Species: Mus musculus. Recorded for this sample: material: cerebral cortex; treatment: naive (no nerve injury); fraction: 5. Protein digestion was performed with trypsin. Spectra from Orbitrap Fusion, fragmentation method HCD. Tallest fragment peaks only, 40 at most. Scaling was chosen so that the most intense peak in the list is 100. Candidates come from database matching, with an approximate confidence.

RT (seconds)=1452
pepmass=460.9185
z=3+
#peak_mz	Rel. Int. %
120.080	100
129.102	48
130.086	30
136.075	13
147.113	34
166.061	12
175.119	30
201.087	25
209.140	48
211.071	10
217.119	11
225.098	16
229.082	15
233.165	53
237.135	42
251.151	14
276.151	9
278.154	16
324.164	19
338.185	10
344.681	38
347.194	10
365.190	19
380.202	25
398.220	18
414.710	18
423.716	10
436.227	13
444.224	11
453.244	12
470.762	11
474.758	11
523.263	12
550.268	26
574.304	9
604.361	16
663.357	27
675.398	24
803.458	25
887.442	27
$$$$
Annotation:
175.12 → y1
201.09 → a2
211.07 → b2-H2O
229.08 → b2
470.76 → y8^2
604.36 → y5
675.40 → y6
803.46 → y7
Interpretation: (+26.02)-DSIVHQAGMLKR
Estimated probability: 0.75
Close rivals: nothing close
Neutral mass: 1379.734 Da